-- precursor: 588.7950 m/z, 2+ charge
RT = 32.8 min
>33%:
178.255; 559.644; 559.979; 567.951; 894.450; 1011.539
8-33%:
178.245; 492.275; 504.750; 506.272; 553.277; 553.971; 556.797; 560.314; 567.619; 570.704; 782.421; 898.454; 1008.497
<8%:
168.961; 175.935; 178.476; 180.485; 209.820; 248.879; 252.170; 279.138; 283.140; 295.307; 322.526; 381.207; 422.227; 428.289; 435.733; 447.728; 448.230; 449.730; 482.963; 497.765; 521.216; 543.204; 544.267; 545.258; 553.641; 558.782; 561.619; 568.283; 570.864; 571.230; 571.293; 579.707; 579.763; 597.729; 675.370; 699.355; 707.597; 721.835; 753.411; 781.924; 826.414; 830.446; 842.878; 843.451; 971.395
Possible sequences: {"APNPYRQAIM[+15.9949]": "very high, 99%"}
Molecular formula: C51H81N15O15S
Monoisotopic mass: 1175.5757 Da
Error: -0.2 ppm
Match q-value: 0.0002
Source protein: Dymeclin (DYM, Q7RTS9)
Protein's organism: Homo sapiens
Precursor neutral mass: 1175.575 Da
Fragment ions:
m/z 279.138: y2
m/z 894.450: y7
m/z 447.728: y7^2
m/z 1008.497: y8
m/z 504.750: y8^2
m/z 553.277: y9^2
m/z 283.140: b3
m/z 699.355: b6
m/z 898.454: b8
m/z 449.730: b8^2
m/z 1011.539: b9
m/z 506.272: b9^2
m/z 830.446: y7-CH4SO
m/z 556.797: p-CH4SO^2
m/z 448.230: internal YRQ

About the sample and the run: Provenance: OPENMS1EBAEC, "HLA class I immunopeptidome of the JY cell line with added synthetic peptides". The sample originates from Homo sapiens. The sample: strain: JY cell line. A protease was not used on the sample before the peptides were measured. Ion dissociation was performed by CID.